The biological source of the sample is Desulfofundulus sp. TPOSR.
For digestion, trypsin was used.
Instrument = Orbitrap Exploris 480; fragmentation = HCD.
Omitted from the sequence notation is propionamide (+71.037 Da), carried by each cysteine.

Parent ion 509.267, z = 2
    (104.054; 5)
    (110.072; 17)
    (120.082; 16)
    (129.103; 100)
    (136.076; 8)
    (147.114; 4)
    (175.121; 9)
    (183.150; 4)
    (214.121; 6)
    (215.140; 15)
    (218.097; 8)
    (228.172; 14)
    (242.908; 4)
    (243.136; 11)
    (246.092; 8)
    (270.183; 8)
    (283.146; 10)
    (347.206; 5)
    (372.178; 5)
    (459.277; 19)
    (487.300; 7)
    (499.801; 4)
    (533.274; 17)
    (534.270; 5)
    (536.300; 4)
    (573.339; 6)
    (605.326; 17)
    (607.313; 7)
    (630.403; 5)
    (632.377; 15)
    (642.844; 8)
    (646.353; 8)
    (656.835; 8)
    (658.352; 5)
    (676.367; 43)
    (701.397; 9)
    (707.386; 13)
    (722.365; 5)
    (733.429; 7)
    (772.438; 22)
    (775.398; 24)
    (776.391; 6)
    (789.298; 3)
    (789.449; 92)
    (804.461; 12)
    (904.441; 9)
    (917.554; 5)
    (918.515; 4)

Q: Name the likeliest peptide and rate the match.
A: LEELGETAR (confidence 0.99)

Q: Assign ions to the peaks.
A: 175.121 (y1), 347.206 (y3), 533.274 (y5), 646.353 (y6), 775.398 (y7), 904.441 (y8), 243.136 (b2), 372.178 (b3), 215.140 (a2)

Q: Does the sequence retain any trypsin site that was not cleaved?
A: No.